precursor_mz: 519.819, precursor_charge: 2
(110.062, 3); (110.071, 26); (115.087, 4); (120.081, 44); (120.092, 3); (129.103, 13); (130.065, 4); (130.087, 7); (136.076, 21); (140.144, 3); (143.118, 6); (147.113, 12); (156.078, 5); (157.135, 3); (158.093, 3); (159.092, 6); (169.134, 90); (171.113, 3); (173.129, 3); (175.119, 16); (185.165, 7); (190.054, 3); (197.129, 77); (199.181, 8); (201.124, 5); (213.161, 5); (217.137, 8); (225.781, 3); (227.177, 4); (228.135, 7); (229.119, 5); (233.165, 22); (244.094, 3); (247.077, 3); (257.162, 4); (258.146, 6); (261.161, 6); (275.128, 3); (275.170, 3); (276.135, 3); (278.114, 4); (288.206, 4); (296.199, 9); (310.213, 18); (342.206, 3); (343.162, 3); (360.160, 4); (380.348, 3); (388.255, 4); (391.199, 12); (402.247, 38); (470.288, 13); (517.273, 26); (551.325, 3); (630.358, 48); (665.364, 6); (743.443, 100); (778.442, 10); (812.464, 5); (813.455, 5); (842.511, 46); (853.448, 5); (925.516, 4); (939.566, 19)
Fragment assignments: 175.119 (y1 +R), 288.206 (y2 +I), 402.247 (y4 +GG), 517.273 (y5 +D), 630.358 (y6 +L), 743.443 (y7 +L), 842.511 (y8 +V), 939.566 (y9 +P), 470.288 (y9++), 197.129 (b2 +VP), 296.199 (b3 +V), 158.093 (y1-NH3), 169.134 (a2), 143.118 (int GI-CO), 171.113 (int GI), 185.165 (int VL-CO), 199.181 (int LL-CO), 201.124 (int LD-CO), 213.161 (int VL), 227.177 (int LL), 228.135 (int GGI), 229.119 (int LD), 310.213 (int PVL), 342.206 (int LLD), 343.162 (int LDGG)
First choice: VPVLLDGGIR [firm, 99%]
PTMs: none; Share of listed intensity explained: 66%; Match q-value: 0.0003; Stretches of unproven order: none

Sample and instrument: Peptides were generated by digestion with trypsin. Frag. method: HCD.